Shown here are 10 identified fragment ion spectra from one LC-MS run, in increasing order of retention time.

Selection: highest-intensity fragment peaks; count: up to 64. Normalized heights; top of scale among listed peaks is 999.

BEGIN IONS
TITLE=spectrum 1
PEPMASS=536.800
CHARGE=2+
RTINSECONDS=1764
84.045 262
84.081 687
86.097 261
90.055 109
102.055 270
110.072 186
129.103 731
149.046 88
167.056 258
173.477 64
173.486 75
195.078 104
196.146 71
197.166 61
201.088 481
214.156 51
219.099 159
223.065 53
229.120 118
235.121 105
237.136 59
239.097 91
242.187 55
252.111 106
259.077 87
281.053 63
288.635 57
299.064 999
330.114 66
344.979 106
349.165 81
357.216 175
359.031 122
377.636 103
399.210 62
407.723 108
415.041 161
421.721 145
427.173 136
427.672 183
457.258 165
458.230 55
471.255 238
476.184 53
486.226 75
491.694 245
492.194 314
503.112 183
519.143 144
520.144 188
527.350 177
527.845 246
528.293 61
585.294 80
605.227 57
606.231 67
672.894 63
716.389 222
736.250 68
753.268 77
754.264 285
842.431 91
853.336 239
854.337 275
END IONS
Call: KLDPHNHVL 85% or something else 15%
Theoretical neutral mass: 1071.5825 Da
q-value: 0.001
Organism: Homo sapiens
Marked peaks: immonium K-NH3 (84.081) | immonium L/I (86.097) | immonium H (110.072) | b2 (242.187) | b3 (357.216) | b7++ (421.721) | b8++ (471.255) | prec-NH3++ (528.293) | y6 (716.389) | b7 (842.431)

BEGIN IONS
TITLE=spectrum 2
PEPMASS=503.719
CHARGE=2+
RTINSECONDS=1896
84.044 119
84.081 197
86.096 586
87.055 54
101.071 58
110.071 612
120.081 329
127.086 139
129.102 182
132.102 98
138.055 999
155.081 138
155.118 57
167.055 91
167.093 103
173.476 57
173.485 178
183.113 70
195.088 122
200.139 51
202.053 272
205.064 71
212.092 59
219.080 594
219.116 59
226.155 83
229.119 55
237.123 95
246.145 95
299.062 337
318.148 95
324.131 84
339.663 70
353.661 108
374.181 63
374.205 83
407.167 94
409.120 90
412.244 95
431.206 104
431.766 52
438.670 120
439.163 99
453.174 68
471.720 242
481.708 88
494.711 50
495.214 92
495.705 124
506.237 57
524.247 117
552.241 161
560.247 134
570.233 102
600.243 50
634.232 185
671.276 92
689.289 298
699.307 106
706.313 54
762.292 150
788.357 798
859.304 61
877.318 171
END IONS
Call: AM[Oxidation]VEEGHFA 99%
Theoretical neutral mass: 1005.4226 Da
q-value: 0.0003
Organism: Homo sapiens
Marked peaks: immonium E-H2O (84.044) | immonium H (110.071) | immonium F (120.081) | b2-CH4SO (155.081) | b2 (219.080) | y2 (237.123) | b3 (318.148) | internal EGH (324.131) | y3 (374.181) | y4 (431.206) | internal EEGH (453.174) | prec-CH4SO++ (471.720) | prec-H2O++ (494.711) | y5 (560.247) | y6-H2O (671.276) | y6 (689.289) | b7-CH4SO (706.313) | y7 (788.357)

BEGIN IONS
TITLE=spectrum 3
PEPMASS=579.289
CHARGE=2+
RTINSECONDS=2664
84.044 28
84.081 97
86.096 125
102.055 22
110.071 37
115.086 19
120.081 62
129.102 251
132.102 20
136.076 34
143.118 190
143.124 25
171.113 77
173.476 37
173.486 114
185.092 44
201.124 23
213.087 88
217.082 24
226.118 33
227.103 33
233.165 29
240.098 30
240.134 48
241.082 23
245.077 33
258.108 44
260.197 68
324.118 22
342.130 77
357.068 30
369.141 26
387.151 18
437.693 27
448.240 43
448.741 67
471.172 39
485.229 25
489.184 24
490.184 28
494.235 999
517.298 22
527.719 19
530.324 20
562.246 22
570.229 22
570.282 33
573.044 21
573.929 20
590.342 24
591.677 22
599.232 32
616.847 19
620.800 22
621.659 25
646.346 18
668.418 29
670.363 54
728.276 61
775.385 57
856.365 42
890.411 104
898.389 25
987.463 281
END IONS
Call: GLPDEEQEKL 99%
Theoretical neutral mass: 1156.5612 Da
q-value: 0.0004
Organism: Homo sapiens
Marked peaks: immonium E-H2O (84.044) | immonium K-NH3 (84.081) | immonium L/I (86.096) | immonium E (102.055) | y1 (132.102) | a2 (143.118) | b2 (171.113) | internal PD-CO (185.092) | internal PD (213.087) | internal DE-CO (217.082) | internal EQ-H2O (240.098) | internal DE (245.077) | internal EQ (258.108) | y2 (260.197) | internal PDE-H2O (324.118) | internal PDE (342.130) | internal EEQ-H2O (369.141) | internal EEQ (387.151) | internal PDEE (471.172) | y8-H2O++ (485.229) | y8++ (494.235) | y4 (517.298) | prec-H2O++ (570.282) | internal PDEEQ (599.232) | y5 (646.346) | internal PDEEQE (728.276) | y6 (775.385) | y7 (890.411) | y8 (987.463)

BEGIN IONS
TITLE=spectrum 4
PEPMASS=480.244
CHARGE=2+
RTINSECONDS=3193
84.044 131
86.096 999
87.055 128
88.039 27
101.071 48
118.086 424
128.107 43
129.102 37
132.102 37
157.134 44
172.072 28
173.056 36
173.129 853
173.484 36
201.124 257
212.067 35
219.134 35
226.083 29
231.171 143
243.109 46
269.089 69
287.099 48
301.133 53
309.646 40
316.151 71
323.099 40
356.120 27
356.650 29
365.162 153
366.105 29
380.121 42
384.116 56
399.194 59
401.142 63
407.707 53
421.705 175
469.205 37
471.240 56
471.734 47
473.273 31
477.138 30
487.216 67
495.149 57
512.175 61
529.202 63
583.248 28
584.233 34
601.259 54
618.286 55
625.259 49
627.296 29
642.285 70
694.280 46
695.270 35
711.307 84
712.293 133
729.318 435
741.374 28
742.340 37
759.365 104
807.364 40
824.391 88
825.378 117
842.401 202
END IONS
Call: SIDGNNQLV 99%
Theoretical neutral mass: 958.4720 Da
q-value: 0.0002
Organism: Homo sapiens
Marked peaks: immonium Q-NH3 (84.044) | immonium L/I (86.096) | immonium N (87.055) | immonium D (88.039) | immonium Q (101.071) | y1 (118.086) | internal GN (172.072) | internal DG (173.056) | a2 (173.129) | b2 (201.124) | y2 (231.171) | internal NQ (243.109) | internal DGN (287.099) | b3 (316.151) | internal DGNN (401.142) | b5-H2O (469.205) | prec-H2O++ (471.240) | prec-NH3++ (471.734) | y4 (473.273) | b5 (487.216) | b6-H2O (583.248) | b6-NH3 (584.233) | b6 (601.259) | b7-H2O (711.307) | b7-NH3 (712.293) | b7 (729.318) | y7-NH3 (742.340) | y7 (759.365) | b8-H2O (824.391) | b8-NH3 (825.378) | b8 (842.401)

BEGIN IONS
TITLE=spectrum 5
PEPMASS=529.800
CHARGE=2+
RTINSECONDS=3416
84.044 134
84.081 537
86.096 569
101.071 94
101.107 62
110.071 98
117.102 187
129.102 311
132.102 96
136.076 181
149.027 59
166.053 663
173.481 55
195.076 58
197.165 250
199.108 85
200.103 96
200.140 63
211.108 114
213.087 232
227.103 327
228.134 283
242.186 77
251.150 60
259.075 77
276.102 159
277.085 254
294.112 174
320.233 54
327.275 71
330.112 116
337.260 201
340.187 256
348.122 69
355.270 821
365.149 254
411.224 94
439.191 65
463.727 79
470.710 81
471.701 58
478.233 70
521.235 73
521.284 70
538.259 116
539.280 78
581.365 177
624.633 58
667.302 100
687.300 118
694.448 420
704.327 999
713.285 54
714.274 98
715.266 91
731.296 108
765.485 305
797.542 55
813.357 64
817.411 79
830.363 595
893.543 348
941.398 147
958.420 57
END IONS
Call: KLLPEIAQM[Oxidation] 99%
Theoretical neutral mass: 1057.5842 Da
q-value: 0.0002
Organism: Homo sapiens
Marked peaks: immonium E-H2O (84.044) | immonium K-NH3 (84.081) | immonium L/I (86.096) | immonium Q (101.071) | a1 (101.107) | y1 (166.053) | internal PE-CO (199.108) | internal AQ (200.103) | internal PE (227.103) | b2 (242.186) | y2-H2O (276.102) | y2-NH3 (277.085) | y2 (294.112) | a3 (327.275) | b3-H2O (337.260) | internal LPE (340.187) | y3-NH3 (348.122) | b3 (355.270) | y3 (365.149) | internal PEIA (411.224) | y4 (478.233) | prec-NH3++ (521.284) | internal PEIAQ (539.280) | b5 (581.365) | y6-NH3 (687.300) | b6 (694.448) | y6 (704.327) | b7 (765.485) | y7 (817.411) | b8 (893.543)

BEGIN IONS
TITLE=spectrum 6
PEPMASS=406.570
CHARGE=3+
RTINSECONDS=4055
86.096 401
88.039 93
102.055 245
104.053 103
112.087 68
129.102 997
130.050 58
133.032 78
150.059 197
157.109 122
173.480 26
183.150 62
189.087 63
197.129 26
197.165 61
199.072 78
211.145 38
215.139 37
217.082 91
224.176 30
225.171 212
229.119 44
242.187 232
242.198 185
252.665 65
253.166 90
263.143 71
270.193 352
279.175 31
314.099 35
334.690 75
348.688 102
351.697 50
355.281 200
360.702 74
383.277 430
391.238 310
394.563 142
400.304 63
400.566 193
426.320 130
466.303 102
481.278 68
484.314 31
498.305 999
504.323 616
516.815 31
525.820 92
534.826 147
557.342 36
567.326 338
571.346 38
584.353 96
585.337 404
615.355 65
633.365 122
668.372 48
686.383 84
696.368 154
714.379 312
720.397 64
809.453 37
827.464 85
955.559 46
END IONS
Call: RLLDSEIKIM 99%
Theoretical neutral mass: 1216.6849 Da
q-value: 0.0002
Organism: Homo sapiens
Marked peaks: immonium L/I (86.096) | immonium D (88.039) | immonium E (102.055) | immonium M (104.053) | immonium R-NH3 (112.087) | y1 (150.059) | internal SE-CO (189.087) | internal SE-H2O (199.072) | internal SE (217.082) | internal LD (229.119) | internal IK (242.187) | a2 (242.198) | y4++ (252.665) | b2-NH3 (253.166) | y2 (263.143) | b2 (270.193) | b6-H2O++ (348.688) | y6-H2O++ (351.697) | a3 (355.281) | y6++ (360.702) | b3 (383.277) | y3 (391.238) | prec-H2O+++ (400.566) | b4-NH3 (481.278) | internal EIKI (484.314) | b4 (498.305) | y4 (504.323) | b9-H2O++ (525.820) | b9++ (534.826) | a5 (557.342) | b5-H2O (567.326) | b5 (585.337) | y5-H2O (615.355) | y5 (633.365) | a6 (686.383) | b6-H2O (696.368) | b6 (714.379) | y6 (720.397) | b7-H2O (809.453) | b7 (827.464) | b8 (955.559)

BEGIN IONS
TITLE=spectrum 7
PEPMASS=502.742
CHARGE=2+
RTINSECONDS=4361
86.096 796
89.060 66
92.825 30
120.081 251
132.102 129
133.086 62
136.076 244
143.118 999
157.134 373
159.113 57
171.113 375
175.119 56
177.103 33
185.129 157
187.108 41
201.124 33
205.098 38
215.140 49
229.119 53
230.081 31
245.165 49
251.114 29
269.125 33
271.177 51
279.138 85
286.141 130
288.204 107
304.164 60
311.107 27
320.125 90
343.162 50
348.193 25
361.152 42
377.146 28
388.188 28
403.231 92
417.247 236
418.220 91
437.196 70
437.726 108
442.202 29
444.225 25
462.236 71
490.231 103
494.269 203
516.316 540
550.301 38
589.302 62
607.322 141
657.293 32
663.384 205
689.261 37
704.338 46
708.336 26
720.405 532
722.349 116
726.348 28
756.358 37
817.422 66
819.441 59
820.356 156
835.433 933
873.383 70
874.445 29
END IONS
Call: AIYGGTYM[Oxidation]L 99%
Theoretical neutral mass: 1003.4685 Da
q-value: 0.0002
Marked peaks: immonium L/I (86.096) | y1 (132.102) | immonium Y (136.076) | a2 (157.134) | b2 (185.129) | y2-CH4SO (215.140) | y2 (279.138) | b3 (348.193) | y3 (442.202) | b5-H2O (444.225) | b5 (462.236) | y6 (657.293) | b7-H2O (708.336) | b7 (726.348) | y7-CH4SO (756.358) | y7 (820.356) | b8 (873.383)
Likely co-fragmented peptide: GLDGFVERI, 2+, precursor 503.27. Ions: b2 (171.113) | b3 (286.141) | y2 (288.204) | b4 (343.162) | y3 (417.247) | b5 (490.231) | y4 (516.316) | b6 (589.302) | y5 (663.384) | y6 (720.405) | y7 (835.433) | b8 (874.445)

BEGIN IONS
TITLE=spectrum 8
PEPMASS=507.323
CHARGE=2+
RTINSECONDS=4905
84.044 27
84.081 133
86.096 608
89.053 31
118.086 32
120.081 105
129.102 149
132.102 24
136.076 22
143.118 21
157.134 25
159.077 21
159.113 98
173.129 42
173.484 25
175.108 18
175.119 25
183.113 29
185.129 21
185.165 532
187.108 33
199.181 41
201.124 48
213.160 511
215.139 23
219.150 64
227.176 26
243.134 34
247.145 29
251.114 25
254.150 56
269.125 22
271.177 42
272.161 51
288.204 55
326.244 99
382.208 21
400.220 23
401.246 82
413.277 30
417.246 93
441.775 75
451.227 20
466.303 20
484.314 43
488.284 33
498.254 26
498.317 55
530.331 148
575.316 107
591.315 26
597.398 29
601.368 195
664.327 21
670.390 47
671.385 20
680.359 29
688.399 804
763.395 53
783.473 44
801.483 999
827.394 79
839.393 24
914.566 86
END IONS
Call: VLLSALERL 99%
Theoretical neutral mass: 1012.6281 Da
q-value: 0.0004
Organism: Homo sapiens
Marked peaks: immonium E-H2O (84.044) | immonium L/I (86.096) | y1 (132.102) | internal AL-CO (157.134) | internal SA (159.077) | internal LS-CO (173.129) | internal LS-H2O (183.113) | internal AL (185.129) | a2 (185.165) | internal LL-CO (199.181) | internal LS (201.124) | b2 (213.160) | internal LE-CO (215.139) | internal LL (227.176) | internal LE (243.134) | internal LSA-H2O (254.150) | y2-NH3 (271.177) | internal LSA (272.161) | y2 (288.204) | b3 (326.244) | y3-NH3 (400.220) | y7++ (401.246) | b4 (413.277) | y3 (417.246) | b8++ (441.775) | b5-H2O (466.303) | b5 (484.314) | prec-H2O++ (498.317) | y4 (530.331) | b6 (597.398) | y5 (601.368) | y6-H2O (670.390) | y6 (688.399) | y7-H2O (783.473) | y7 (801.483) | y8 (914.566)

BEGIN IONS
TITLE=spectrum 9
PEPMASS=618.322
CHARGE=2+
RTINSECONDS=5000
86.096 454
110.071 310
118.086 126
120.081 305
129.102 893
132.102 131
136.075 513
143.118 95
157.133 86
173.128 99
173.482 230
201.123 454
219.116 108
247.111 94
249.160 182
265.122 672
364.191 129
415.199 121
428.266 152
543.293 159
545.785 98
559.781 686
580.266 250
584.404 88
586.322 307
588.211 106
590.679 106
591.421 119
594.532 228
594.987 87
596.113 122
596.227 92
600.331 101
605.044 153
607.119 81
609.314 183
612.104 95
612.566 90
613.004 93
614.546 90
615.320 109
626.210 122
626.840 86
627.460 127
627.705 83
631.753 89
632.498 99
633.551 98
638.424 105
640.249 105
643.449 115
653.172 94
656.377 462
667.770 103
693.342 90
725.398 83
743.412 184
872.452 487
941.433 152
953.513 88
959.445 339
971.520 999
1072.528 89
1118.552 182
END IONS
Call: KLWDISEVM[Oxidation]V 99%
Theoretical neutral mass: 1234.6268 Da
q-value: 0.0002
Organism: Homo sapiens
Marked peaks: immonium L/I (86.096) | y1 (118.086) | y2-CH4SO (201.123) | y2-H2O (247.111) | y2 (265.122) | y3 (364.191) | internal LWD (415.199) | b3 (428.266) | b4 (543.293) | b9++ (559.781) | y5 (580.266) | prec-CH4SO++ (586.322) | prec-H2O++ (609.314) | b5 (656.377) | b6-H2O (725.398) | b6 (743.412) | b7 (872.452) | b8-H2O (953.513) | b8 (971.520) | b9 (1118.552)

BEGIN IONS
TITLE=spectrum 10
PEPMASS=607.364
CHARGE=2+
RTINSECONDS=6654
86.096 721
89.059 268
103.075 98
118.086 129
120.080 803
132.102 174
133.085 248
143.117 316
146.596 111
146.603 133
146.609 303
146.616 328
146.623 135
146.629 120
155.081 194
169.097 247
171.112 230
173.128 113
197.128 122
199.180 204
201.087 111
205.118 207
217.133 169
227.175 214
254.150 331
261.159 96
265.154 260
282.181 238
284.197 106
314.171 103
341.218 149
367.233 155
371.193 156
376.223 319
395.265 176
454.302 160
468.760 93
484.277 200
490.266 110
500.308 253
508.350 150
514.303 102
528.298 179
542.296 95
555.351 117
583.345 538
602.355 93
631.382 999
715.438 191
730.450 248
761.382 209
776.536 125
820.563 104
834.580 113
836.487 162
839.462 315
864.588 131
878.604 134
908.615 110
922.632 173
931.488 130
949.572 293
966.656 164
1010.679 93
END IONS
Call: GIAELVPGVLFV 99%
Theoretical neutral mass: 1212.7118 Da
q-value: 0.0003
Organism: Homo sapiens
Marked peaks: immonium L/I (86.096) | y1 (118.086) | immonium F (120.080) | a2 (143.117) | b2 (171.112) | internal VPG (254.150) | y2 (265.154) | internal IAE (314.171) | internal LVPG (367.233) | b4 (371.193) | b5 (484.277) | internal PGVLF (514.303) | a6 (555.351) | b6 (583.345) | y6 (631.382) | y7 (730.450) | b9 (836.487) | b10 (949.572)
Likely co-fragmented peptide: GLIGIGDVNPFL, 2+, precursor 607.84. Ions: y1 (132.102) | b3 (284.197) | b4 (341.218) | y3 (376.223) | b5 (454.302) | y4 (490.266) | y7 (761.382) | b9 (839.462) | y9 (931.488)

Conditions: Organism of origin: Homo sapiens. Conditions of this sample: run type: fraction series; strain: SK-N-MC expressing HLA-A*02:01; material: cells; health: Ewing sarcoma; treatment: interferon gamma; dose: 100 IU/mL; time: 24 h; extract: HLA class I peptides (bb7.2 immunoprecipitation); fraction: 4. The spectra come from peptides that were not subjected to protease digestion. Acquired on Orbitrap Fusion with HCD.